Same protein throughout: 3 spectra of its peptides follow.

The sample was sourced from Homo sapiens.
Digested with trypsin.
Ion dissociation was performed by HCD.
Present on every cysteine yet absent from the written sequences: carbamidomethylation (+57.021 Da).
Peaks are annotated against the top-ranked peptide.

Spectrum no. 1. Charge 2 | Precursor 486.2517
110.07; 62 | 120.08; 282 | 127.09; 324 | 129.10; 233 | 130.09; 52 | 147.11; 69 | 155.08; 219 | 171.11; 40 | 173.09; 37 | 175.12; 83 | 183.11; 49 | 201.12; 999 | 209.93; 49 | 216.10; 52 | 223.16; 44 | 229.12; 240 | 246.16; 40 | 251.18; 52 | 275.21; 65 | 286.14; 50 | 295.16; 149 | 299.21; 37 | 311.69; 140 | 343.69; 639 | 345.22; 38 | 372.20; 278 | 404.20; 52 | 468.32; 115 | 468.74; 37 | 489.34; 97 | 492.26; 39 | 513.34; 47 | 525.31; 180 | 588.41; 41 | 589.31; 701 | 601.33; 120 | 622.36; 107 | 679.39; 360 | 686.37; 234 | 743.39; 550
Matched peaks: {"175.12": "y1 +R", "246.16": "y2 +A", "345.22": "y3 +V", "492.26": "y4 +M(+15.99)", "589.31": "y5 +P", "295.16": "y5++", "686.37": "y6 +P", "343.69": "y6++", "743.39": "y7 +G", "372.20": "y7++", "229.12": "b2 +DL", "286.14": "b3 +G", "525.31": "y5-CH4SO", "311.69": "y6-CH4SO++", "679.39": "y7-CH4SO", "201.12": "a2", "127.09": "internal GP-CO", "155.08": "internal GP", "171.11": "internal LG"}
Candidates, best first:
  DLGPPM(+15.99)VAR, very strong

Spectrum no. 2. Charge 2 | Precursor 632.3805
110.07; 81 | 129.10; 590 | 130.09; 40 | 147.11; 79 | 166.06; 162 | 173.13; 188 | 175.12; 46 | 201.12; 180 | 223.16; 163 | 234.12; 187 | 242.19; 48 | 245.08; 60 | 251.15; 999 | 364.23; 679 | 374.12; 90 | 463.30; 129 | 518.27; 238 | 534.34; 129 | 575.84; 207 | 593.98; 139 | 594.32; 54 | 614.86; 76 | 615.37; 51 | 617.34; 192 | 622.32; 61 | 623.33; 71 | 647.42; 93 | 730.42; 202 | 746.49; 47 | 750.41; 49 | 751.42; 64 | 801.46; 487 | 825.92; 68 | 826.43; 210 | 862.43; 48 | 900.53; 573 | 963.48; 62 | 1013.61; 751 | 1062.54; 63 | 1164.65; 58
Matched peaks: {"175.12": "y1 +R", "518.27": "y5", "617.34": "y6 +V", "730.42": "y7 +L", "801.46": "y8 +A", "900.53": "y9 +V", "1013.61": "y10 +L", "575.84": "y11++ +H", "251.15": "b2 +LH", "364.23": "b3 +L", "463.30": "b4 +V", "534.34": "b5 +A", "647.42": "b6 +L", "746.49": "b7 +V", "223.16": "a2", "110.07": "H immonium"}
Candidates, best first:
  LHLVALVGTQGR, very strong

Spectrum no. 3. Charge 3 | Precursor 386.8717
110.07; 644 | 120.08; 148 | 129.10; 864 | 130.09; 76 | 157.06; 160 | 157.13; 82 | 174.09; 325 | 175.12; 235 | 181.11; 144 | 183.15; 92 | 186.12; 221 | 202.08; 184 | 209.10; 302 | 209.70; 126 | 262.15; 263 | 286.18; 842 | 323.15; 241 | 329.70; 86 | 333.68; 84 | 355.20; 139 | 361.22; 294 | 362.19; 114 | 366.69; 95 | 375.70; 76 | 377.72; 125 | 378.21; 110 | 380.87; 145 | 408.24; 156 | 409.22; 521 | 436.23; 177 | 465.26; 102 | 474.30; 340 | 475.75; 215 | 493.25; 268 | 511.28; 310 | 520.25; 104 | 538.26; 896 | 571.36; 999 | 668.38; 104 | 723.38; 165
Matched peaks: {"175.12": "y1 +R", "262.15": "y2 +S", "409.22": "y3 +F", "538.26": "y4 +E", "333.68": "y5++ +K", "723.38": "y6 +G", "362.19": "y6++", "475.75": "y9++ +GGL", "511.28": "y10++ +A", "209.10": "b2 +HA", "323.15": "b4 +GG", "436.23": "b5 +L", "493.25": "b6 +G", "375.70": "b8++ +KE", "520.25": "y4-H2O", "366.69": "b8-H2O++", "181.11": "a2", "408.24": "a5", "465.26": "a6", "380.87": "precursor-H2O+++", "186.12": "internal GK", "110.07": "H immonium", "120.08": "F immonium"}
Candidates, best first:
  HAGGLGKEFSR, very strong

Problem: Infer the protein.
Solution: Epithelial discoidin domain-containing receptor 1 (DDR1, Q08345).

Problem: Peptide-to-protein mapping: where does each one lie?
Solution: LHLVALVGTQGR (94-105), HAGGLGKEFSR (106-116), DLGPPMVAR (154-162).

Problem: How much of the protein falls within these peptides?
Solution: Of the 913 residues in the protein, the peptides cover 32, or 4%.